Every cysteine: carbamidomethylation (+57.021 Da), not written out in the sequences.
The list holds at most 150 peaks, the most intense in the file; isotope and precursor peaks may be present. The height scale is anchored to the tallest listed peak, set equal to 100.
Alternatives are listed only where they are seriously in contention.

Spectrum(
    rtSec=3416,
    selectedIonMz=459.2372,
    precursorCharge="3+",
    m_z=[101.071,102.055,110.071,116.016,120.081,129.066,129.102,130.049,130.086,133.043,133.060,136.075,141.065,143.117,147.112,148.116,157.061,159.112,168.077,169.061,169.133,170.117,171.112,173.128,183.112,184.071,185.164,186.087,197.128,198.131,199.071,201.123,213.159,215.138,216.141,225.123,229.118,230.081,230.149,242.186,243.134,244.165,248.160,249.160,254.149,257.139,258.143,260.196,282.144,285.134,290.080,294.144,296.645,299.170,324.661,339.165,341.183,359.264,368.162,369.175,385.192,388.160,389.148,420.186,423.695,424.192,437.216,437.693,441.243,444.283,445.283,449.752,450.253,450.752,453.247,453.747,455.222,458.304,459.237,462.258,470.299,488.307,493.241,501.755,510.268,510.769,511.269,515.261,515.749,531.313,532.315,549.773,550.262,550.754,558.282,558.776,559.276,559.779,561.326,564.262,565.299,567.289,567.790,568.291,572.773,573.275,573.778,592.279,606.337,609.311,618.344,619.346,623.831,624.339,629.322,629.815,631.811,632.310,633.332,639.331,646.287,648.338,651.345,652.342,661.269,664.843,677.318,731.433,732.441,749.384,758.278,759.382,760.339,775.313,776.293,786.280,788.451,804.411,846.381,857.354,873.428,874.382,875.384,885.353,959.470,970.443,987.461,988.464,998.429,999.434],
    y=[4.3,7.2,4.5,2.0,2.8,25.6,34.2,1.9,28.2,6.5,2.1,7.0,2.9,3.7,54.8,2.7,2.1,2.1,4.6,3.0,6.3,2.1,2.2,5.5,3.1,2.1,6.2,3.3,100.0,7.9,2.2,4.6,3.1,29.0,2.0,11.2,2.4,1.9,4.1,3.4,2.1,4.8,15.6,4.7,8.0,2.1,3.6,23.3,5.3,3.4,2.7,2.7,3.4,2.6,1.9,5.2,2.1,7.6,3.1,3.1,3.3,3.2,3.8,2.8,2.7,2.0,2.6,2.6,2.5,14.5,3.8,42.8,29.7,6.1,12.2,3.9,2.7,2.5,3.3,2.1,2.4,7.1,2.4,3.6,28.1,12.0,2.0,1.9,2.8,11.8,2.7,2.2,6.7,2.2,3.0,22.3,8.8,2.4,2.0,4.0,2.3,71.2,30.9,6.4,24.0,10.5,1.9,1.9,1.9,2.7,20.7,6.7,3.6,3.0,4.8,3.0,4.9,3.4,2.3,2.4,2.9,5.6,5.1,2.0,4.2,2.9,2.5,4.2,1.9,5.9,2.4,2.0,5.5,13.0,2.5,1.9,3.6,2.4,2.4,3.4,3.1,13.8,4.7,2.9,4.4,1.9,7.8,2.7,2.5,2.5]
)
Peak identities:
- 102.06: a1
- 129.10: y1-H2O
- 130.09: y1-NH3
- 133.04: immonium C(cam)
- 147.11: y1
- 148.12: y1 iso1
- 215.14: a2
- 216.14: a2 iso1
- 225.12: b2-H2O
- 242.19: y2-H2O
- 243.13: b2
- 260.20: y2
- 339.17: b3-H2O
- 359.26: y3
- 385.19: internal NNR
- 389.15: internal CEV
- 453.25: y7++
- 453.75: y7++ iso1
- 459.24: prec+++
- 470.30: y4-H2O
- 488.31: y4
- 501.76: y8-NH3++
- 510.27: y8++
- 510.77: y8++ iso1
- 511.27: y8++ iso2
- 558.28: y9-H2O++
- 558.78: y9-NH3++
- 559.28: y9-NH3++ iso1
- 559.78: y9-NH3++ iso2
- 567.29: y9++
- 567.79: y9++ iso1
- 568.29: y9++ iso2
- 609.31: b5-H2O
- 623.83: y10++
- 648.34: y5
- 749.38: y6
Peptide call: EINNRTCEVIK - 99%
Modified residues: only the fixed ones; Molecular formula: C56H98N18O20S; Calculated mass: 1374.6925 Da; Precursor error: -2.0 ppm; Explained intensity: 41%; Protein's organism: Homo sapiens

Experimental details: The sample originates from Homo sapiens. Sample conditions: material: colorectal tissue, microdissected cells (FFPE); clinical group: normal mucosa. The protease here was trypsin. The method of fragmentation was HCD.